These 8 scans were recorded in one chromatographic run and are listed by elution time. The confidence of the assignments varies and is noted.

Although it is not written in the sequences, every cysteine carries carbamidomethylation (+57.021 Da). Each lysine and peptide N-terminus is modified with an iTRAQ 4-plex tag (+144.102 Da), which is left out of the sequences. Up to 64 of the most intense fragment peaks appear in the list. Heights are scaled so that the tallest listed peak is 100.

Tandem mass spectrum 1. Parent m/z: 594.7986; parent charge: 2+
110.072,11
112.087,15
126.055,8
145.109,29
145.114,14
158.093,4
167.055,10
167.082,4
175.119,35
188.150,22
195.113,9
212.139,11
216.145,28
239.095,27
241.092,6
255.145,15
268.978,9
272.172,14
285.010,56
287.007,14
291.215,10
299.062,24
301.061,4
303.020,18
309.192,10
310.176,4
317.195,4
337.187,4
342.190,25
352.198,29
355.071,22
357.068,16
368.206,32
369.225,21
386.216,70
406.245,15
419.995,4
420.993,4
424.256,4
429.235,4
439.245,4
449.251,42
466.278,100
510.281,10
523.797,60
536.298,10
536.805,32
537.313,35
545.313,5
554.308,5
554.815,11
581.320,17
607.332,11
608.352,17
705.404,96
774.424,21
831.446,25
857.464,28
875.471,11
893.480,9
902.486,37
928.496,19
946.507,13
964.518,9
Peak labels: {"y1": 175.12, "y2": 272.17, "y3": 369.23, "y4": 466.28, "y5": 537.31, "y6": 608.35, "y7": 705.40, "b1": 216.15, "b2": 317.20, "y1-17": 158.09, "y2-17": 255.15, "y3-17": 352.20, "y4-17": 449.25, "y8-98": 774.42, "y9-98": 875.47, "b3-98": 386.22, "b5-98": 554.31, "a1": 188.15, "int(PP)": 195.11, "int(PAAP)": 337.19, "immonium R-17": 112.09, "cleaved tag": 145.11}
Top candidate: ATS[Phospho]PAAPPPR [0.99]
Modifications: phosphorylation on S3
Matched intensity: 49%
Taxon: Mus musculus

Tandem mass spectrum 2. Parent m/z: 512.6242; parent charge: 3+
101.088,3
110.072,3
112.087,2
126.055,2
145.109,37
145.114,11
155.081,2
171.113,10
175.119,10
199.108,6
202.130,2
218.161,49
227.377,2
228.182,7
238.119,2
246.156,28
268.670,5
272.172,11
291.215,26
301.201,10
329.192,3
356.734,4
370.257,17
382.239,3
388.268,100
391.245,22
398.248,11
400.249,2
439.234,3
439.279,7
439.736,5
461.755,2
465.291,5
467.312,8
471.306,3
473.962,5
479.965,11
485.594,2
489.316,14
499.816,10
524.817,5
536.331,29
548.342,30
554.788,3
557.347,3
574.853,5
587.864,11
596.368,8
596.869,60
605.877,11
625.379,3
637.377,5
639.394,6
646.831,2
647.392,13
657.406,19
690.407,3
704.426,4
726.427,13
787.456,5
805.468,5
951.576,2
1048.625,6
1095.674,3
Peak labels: {"y1": 291.22, "y2": 388.27, "y3": 489.32, "y5": 657.41, "b1": 246.16, "b4^2": 356.73, "y2-18": 370.26, "y3-18": 471.31, "y5-18": 639.39, "y6-98": 726.43, "y7-98^2": 499.82, "y8-98": 1095.67, "y8-98^2": 548.34, "y9-98^2": 596.87, "b5-98^2": 391.25, "a1": 218.16, "precursor-98^3": 479.97, "int(TP-28)": 171.11, "int(TP)": 199.11, "int(PPK)": 467.31, "cleaved tag": 145.11}
Top candidate: TPPKS[Phospho]PATPK [0.99]
Modifications: phosphorylation on S5
Matched intensity: 66%
Taxon: Mus musculus

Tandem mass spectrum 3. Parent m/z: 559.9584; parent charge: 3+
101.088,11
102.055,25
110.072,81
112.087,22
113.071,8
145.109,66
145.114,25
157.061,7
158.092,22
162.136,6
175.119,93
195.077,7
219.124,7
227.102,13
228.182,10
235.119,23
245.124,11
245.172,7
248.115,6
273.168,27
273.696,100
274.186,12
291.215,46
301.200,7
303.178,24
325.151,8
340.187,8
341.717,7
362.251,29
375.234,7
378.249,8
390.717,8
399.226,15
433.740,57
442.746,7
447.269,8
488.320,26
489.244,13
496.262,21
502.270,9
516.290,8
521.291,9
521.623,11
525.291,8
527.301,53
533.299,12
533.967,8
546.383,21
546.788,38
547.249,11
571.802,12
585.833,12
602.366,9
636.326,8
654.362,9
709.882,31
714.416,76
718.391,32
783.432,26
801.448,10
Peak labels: {"y1": 175.12, "y3": 375.23, "y4": 488.32, "y6": 714.42, "b1": 273.17, "b3^2": 341.72, "b4^2": 399.23, "y1-17": 158.09, "y2-17": 245.12, "y7-98": 783.43, "y9-98^2": 585.83, "y10-98^2": 654.36, "b4-17^2": 390.72, "b5-98^2": 433.74, "b7-98^2": 546.79, "a1": 245.17, "precursor-98^3": 527.30, "int(PE)": 227.10, "int(PEI)": 340.19, "int(HKD)": 525.29, "immonium E": 102.06, "immonium H": 110.07, "immonium R-17": 112.09, "cleaved tag": 145.11}
Top candidate: QHKDS[Phospho]PEILSR [0.99]
Modifications: phosphorylation on S5
Matched intensity: 55%
Taxon: Mus musculus

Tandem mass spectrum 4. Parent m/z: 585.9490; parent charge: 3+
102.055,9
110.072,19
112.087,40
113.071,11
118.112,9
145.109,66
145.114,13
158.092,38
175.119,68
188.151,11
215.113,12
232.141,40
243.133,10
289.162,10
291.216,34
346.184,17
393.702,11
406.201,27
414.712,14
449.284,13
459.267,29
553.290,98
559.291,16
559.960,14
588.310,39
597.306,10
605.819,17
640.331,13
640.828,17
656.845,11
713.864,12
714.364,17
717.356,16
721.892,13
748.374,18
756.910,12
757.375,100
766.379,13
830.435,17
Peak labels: {"y1": 175.12, "y3": 289.16, "y4": 346.18, "y5": 459.27, "y6": 588.31, "y7": 717.36, "y8": 830.44, "y11^2": 605.82, "b1": 232.14, "y1-17": 158.09, "y2-17": 215.11, "y11-17^2": 597.31, "y12-98^2": 640.33, "b6-98^2": 414.71, "b10-98^2": 656.85, "b12-98^2": 713.86, "precursor-98^3": 553.29, "int(IE)": 243.13, "immonium E": 102.06, "immonium H": 110.07, "immonium R-17": 112.09, "cleaved tag": 145.11, "y12-98^2+i": 640.83, "b12-98^2+i": 714.36}
Top candidate: SFS[Phospho]HSRIEELGGGR [0.70]; or S[Phospho]FSHSRIEELGGGR [0.15]; or SFSHS[Phospho]RIEELGGGR [0.10]
Taxon: Mus musculus

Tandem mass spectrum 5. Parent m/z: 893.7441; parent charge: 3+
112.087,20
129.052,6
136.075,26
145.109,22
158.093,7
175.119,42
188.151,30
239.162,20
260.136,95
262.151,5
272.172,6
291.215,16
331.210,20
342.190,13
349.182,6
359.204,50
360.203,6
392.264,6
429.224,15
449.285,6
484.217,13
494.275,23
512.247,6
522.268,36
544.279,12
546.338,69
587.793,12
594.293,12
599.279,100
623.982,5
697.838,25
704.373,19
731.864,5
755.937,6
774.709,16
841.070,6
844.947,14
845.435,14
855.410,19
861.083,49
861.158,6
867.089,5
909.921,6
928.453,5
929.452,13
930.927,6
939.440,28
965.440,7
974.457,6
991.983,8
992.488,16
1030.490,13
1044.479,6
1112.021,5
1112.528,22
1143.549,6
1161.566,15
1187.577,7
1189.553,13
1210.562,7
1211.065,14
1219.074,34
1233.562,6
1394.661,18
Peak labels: {"y1": 175.12, "y2": 262.15, "y3": 349.18, "y4": 512.25, "y5": 599.28, "y8^2": 544.28, "y9^2": 587.79, "y11": 1394.66, "y11^2": 697.84, "y15^2": 939.44, "b1": 260.14, "b2": 359.20, "b3": 522.27, "y1-17": 158.09, "y15-17^2": 930.93, "y17-98^2": 1030.49, "y18-98^2": 1112.02, "y19-98^2": 1161.57, "b5-98": 704.37, "b9-98": 1187.58, "b9-98^2": 594.29, "b14-18^2": 974.46, "b15-98^2": 991.98, "a2": 331.21, "a3": 494.28, "precursor-98^3": 861.08, "int(PRDD)": 484.22, "immonium R-17": 112.09, "immonium Y": 136.08, "cleaved tag": 145.11, "b15-98^2+i": 992.49}
Top candidate: DVYLS[Phospho]PRDDGYSTKDSYSSR [0.99]
Modifications: phosphorylation on S5
Matched intensity: 63%

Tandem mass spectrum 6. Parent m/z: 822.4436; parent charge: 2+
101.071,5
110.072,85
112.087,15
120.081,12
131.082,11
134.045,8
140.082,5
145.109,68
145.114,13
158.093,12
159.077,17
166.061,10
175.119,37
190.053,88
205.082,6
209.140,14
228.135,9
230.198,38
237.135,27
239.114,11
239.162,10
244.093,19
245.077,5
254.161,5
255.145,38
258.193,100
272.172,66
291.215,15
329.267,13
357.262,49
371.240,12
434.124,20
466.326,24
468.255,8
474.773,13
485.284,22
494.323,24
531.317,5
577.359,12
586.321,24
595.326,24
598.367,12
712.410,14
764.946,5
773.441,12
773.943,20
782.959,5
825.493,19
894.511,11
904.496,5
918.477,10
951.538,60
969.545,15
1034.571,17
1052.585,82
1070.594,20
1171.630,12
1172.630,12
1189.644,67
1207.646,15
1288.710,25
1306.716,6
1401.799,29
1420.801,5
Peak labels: {"y1": 175.12, "y2": 272.17, "y3": 371.24, "y4": 485.28, "y5": 598.37, "y6": 712.41, "y7": 825.49, "b1": 258.19, "b2": 357.26, "b3": 494.32, "y1-17": 158.09, "y2-18": 254.16, "y2-17": 255.15, "y4-17": 468.26, "y8-98": 894.51, "y9-98": 951.54, "y10-98": 1052.59, "y11-98": 1189.64, "y11-98^2": 595.33, "y12-98": 1288.71, "b4-18": 577.36, "b8-98^2": 474.77, "b9-98^2": 531.32, "a1": 230.20, "a2": 329.27, "a3": 466.33, "int(TG-28)": 131.08, "int(TG)": 159.08, "int(VH-28)": 209.14, "int(LN)": 228.14, "int(VH)": 237.14, "int(HT)": 239.11, "immonium H": 110.07, "immonium R-17": 112.09, "cleaved tag": 145.11}
Top candidate: LVHTGS[Phospho]LNINVPR [0.85]; or LVHT[Phospho]GSLNINVPR [0.10]
Modifications: phosphorylation on S6
Matched intensity: 71%
Taxon: Mus musculus

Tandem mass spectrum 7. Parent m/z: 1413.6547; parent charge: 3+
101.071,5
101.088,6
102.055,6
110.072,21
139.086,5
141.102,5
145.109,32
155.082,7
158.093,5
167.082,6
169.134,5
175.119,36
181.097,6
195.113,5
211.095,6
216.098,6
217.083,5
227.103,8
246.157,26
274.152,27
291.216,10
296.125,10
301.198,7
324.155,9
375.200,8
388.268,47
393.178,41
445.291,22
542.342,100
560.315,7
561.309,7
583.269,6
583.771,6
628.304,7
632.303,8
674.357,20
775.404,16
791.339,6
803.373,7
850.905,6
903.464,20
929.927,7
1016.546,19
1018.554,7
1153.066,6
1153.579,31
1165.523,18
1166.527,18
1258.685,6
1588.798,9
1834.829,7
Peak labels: {"y1": 175.12, "y2": 246.16, "y6": 560.32, "y7": 674.36, "y8": 775.40, "y9": 903.46, "y10": 1016.55, "b1": 274.15, "b2": 375.20, "y1-17": 158.09, "y22-98^2": 1153.07, "int(SGA)": 216.10, "int(PPE)": 324.16, "immonium Q": 101.07, "immonium E": 102.06, "cleaved tag": 145.11}
Top candidate: ETPS[Phospho]CPKPVQDTQPPES[Phospho]PVENSEQLLQTNSGAVAR [0.50]; or ETPS[Phospho]CPKPVQDTQPPESPVENS[Phospho]EQLLQTNSGAVAR [0.20]; or ETPS[Phospho]CPKPVQDT[Phospho]QPPESPVENSEQLLQTNSGAVAR [0.05]; or ETPSCPKPVQDT[Phospho]QPPES[Phospho]PVENSEQLLQTNSGAVAR [0.05]

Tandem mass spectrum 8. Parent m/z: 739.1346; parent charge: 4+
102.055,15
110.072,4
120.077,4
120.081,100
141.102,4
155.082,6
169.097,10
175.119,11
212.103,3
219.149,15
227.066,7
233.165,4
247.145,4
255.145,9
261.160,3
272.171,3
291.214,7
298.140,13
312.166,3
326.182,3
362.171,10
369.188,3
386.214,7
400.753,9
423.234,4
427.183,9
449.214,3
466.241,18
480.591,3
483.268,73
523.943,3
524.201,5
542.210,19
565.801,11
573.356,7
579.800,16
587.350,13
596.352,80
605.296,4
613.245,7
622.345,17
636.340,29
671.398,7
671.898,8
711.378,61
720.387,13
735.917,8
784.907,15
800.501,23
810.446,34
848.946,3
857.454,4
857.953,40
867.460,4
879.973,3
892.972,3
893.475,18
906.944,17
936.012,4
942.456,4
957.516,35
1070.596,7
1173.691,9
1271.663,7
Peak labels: {"y1": 175.12, "y2": 272.17, "y4": 386.21, "y5": 483.27, "y6": 596.35, "y7": 711.38, "y8": 810.45, "y9": 957.52, "y10": 1070.60, "b7^2": 579.80, "b8": 1271.66, "b8^2": 636.34, "b10^2": 720.39, "b10^3": 480.59, "b11^2": 784.91, "b13^2": 906.94, "b14^2": 942.46, "y2-17": 255.15, "y3-17": 312.17, "y4-17": 369.19, "y5-17": 466.24, "b5-98": 800.50, "b5-98^2": 400.75, "b8-98": 1173.69, "b8-98^2": 587.35, "b10-98^2": 671.40, "b11-98^2": 735.92, "b13-98^2": 857.95, "b14-98^2": 893.48, "int(PA-28)": 141.10, "int(PG)": 155.08, "int(PA)": 169.10, "int(PGG)": 212.10, "int(FV-28)": 219.15, "int(LF-28)": 233.17, "int(FV)": 247.15, "int(LF)": 261.16, "int(PAE)": 298.14, "int(FVD)": 362.17, "int(PAEE)": 427.18, "int(PAEED)": 542.21, "int(PAEEDA)": 613.25, "immonium E": 102.06, "immonium F": 120.08, "b10-98^2+i": 671.90}
Top candidate: SKARS[Phospho]PYLPAEEDALFVDLPGGPR [0.70]; or S[Phospho]KARSPYLPAEEDALFVDLPGGPR [0.25]
Taxon: Mus musculus

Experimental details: organism=Mus musculus. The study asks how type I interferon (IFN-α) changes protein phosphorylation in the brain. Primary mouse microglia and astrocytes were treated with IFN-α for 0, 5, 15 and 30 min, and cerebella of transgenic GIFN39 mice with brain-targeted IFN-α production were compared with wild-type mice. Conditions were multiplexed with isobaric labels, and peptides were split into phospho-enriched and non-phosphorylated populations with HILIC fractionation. Proteolysis was carried out with trypsin. The instrument in this experiment was Q Exactive.